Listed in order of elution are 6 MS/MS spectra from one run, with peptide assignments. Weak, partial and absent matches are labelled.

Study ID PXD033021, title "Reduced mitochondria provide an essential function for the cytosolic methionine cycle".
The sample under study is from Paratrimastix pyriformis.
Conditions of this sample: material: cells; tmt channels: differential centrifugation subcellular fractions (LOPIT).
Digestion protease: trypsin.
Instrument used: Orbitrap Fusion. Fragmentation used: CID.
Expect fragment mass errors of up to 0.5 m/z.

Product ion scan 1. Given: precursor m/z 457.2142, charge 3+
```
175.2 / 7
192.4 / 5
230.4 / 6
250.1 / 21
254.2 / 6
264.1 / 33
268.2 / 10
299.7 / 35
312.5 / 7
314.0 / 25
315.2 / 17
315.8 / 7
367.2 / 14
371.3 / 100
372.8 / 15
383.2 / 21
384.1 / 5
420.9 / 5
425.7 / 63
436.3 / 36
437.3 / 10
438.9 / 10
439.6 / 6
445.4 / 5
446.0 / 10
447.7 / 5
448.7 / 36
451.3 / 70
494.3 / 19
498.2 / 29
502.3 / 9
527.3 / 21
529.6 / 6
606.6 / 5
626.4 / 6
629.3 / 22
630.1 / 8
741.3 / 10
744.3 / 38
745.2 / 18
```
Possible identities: {"[+229.1629]-HC[+57.0215]VDMDAHR": "firm"}
Mods: a TMT 6/10/11-plex tag on the N-terminus and carbamidomethylation on C2
Formula: C52[13C]4H89N18[15N]O17S2
Peaks accounted for: 371.3 is b4(2+), 451.3 is precursor-18(3+), 744.3 is y6, 264.1 is b2(2+), 498.2 is y4, 314.0 is b3(2+), 629.3 is y5, 250.1 is y4(2+), 527.3 is b2, 383.2 is y3, 494.3 is b6(2+), 745.2 is y6 iso1, 372.8 is y6(2+), 367.2 is b1, 741.3 is b4, 502.3 is y8(2+), 630.1 is y5 iso1, 175.2 is y1, 529.6 is b7(2+), 626.4 is b3, 384.1 is y3 iso1

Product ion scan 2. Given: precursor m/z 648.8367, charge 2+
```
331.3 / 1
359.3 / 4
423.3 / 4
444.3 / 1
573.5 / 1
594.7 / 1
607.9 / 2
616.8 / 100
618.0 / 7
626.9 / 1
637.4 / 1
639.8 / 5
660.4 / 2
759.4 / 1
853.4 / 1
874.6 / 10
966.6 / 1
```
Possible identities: {"[+229.1629]-TISEVDM[+15.9949]TR": "good"}
Mods: a TMT 6/10/11-plex tag on the N-terminus and oxidation on M7
Formula: C50[13C]4H94N13[15N]O20S
Peaks accounted for: 874.6 is b6, 639.8 is precursor-18(2+), 423.3 is y3, 660.4 is b4, 331.3 is b1, 444.3 is b2

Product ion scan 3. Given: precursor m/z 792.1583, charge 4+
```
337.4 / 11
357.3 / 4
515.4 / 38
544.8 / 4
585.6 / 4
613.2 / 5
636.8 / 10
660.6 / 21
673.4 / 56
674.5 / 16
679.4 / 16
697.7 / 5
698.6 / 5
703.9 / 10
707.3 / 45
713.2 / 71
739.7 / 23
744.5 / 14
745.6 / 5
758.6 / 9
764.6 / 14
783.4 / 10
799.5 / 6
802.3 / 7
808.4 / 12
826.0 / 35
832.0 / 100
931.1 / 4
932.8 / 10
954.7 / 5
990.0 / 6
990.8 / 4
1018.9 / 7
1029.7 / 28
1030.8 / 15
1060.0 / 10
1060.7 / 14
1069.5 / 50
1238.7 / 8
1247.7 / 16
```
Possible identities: {"[+229.1629]-GK[+229.1629]EEADGGHEEPAAAAGTPGMAPAEK[+229.1629]": "firm"}
Mods: a TMT 6/10/11-plex tag on the N-terminus, a TMT 6/10/11-plex tag on K2 and a TMT 6/10/11-plex tag on K26
Formula: C126[13C]12H220N33[15N]3O46S
Peaks accounted for: 832.0 is b22(3+), 713.2 is b18(3+), 673.4 is y4, 1069.5 is b18(2+), 515.4 is y8(2+), 1029.7 is y8, 660.6 is b16(3+), 674.5 is y4 iso1, 679.4 is b17(3+), 1030.8 is y8 iso1, 744.5 is y5, 764.6 is b20(3+), 808.4 is b21(3+), 337.4 is y4(2+), 1060.0 is b18-18(2+), 636.8 is b15(3+), 932.8 is y7, 1018.9 is b17(2+), 990.0 is b16(2+), 799.5 is b11(2+), 613.2 is b14(3+), 931.1 is b25(3+), 544.8 is b6(2+)

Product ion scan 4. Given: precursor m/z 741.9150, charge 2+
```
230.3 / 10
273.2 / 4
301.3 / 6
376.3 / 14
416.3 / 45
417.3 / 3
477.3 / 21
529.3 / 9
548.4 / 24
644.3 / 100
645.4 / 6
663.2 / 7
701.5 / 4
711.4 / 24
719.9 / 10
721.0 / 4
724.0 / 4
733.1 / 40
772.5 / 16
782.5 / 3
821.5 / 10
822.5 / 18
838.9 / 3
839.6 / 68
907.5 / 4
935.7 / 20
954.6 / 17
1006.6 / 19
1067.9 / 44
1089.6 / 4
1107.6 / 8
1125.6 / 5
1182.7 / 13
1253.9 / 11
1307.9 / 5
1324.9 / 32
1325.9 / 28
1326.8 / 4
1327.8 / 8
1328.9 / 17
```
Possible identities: {"[+229.1629]-ADLDQYATK[+229.1629]": "firm"}
Mods: a TMT 6/10/11-plex tag on the N-terminus and a TMT 6/10/11-plex tag on K9
Formula: C60[13C]8H109N13[15N]2O21
Peaks accounted for: 644.3 is b4, 839.6 is y5, 416.3 is b2, 1067.9 is y7, 733.1 is precursor-18(2+), 711.4 is y4, 548.4 is y3, 477.3 is y2, 935.7 is b6, 1006.6 is b7, 822.5 is y5-17, 954.6 is y6, 772.5 is b5, 376.3 is y1, 1182.7 is y8, 821.5 is y5-18, 529.3 is b3, 1107.6 is b8, 301.3 is b1, 645.4 is b4 iso1, 907.5 is a6, 1089.6 is b8-18, 273.2 is a1, 417.3 is b2 iso1

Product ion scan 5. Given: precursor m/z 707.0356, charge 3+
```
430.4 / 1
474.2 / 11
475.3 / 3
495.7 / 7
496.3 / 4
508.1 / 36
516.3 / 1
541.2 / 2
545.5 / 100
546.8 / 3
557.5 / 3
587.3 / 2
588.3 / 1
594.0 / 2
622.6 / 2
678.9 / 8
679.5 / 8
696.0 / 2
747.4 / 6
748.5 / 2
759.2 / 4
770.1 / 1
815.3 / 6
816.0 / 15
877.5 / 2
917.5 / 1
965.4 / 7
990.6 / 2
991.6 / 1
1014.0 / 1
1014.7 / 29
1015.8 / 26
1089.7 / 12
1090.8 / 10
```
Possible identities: {"[+229.1629]-SM[+15.9949]NESVLVPGIC[+57.0215]LPMAR": "tentative", "[+229.1629]-SMNESVLVPGIC[+57.0215]LPM[+15.9949]AR": "speculative"}
The doubt is over which residue is modified.
Peaks accounted for, taking the likeliest candidate: 508.1 is y9(2+), 1014.7 is y9, 474.2 is y4, 747.4 is y6, 557.5 is y10(2+), 475.3 is y4 iso1, 748.5 is y6 iso1, 587.3 is y5, 588.3 is y5 iso1, 917.5 is y8

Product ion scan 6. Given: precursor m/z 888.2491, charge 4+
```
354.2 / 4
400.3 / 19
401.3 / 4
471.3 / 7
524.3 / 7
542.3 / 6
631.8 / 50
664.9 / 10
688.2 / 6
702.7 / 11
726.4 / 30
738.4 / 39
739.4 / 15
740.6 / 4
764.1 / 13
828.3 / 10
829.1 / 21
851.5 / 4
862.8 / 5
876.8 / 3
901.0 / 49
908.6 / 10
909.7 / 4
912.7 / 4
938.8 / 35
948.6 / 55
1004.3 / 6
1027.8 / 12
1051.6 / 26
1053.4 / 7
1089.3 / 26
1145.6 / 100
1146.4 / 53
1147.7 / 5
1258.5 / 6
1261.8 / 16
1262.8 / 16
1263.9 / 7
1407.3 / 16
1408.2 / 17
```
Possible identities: {"[+229.1629]-QFFAAGPFLPHGGVPAAPLALPQQGLPVAAPAGR": "good"}
Mods: a TMT 6/10/11-plex tag on the N-terminus
Formula: C165[13C]4H258N43[15N]O40
Peaks accounted for: 1145.6 is b21(2+), 631.8 is y13(2+), 738.4 is y8, 400.3 is y4, 1261.8 is y13, 1262.8 is y13 iso1, 1407.3 is b26(2+), 739.4 is y8 iso1, 828.3 is y17(2+) or b14(2+), 908.6 is y10, 1053.4 is b19(2+), 471.3 is y5, 524.3 is y6-18, 688.2 is y14(2+), 542.3 is y6, 1147.7 is y12-17, 909.7 is y10 iso1, 912.7 is b16(2+), 401.3 is y4 iso1